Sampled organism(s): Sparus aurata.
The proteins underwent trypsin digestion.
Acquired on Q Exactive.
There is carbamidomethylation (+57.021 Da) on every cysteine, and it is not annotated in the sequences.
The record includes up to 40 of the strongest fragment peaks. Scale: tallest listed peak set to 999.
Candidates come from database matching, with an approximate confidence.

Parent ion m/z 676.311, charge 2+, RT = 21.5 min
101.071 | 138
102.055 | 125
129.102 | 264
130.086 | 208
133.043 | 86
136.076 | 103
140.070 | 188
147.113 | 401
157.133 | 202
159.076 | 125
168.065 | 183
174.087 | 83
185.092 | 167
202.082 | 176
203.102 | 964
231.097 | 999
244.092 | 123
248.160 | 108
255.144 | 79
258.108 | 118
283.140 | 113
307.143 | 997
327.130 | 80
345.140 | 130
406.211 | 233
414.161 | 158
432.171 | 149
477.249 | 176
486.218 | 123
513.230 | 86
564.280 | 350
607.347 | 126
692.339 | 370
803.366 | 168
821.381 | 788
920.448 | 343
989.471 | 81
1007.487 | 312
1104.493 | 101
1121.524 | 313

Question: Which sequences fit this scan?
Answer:
1. TENSVEQSAVCK | 0.99

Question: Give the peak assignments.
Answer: 101.07 Q immonium, 102.06 E immonium, 129.10 y1-H2O, 130.09 y1-NH3, 133.04 C(cam) immonium, 147.11 y1, 159.08 SA internal, 174.09 NS-CO internal, 202.08 NS internal, 203.10 a2, 231.10 b2, 244.09 EN internal, 258.11 EQ internal, 307.14 y2, 327.13 b3-H2O, 345.14 b3, 406.21 y3, 414.16 b4-H2O, 432.17 b4, 477.25 y4, 513.23 b5-H2O, 564.28 y5, 692.34 y6, 803.37 y7-H2O, 821.38 y7, 920.45 y8, 989.47 y9-H2O, 1007.49 y9, 1104.49 y10-NH3, 1121.52 y10

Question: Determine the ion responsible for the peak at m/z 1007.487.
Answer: The ion y9 accounts for m/z 1007.487: the last 9 residues (SVEQSAVCK), charge 1+.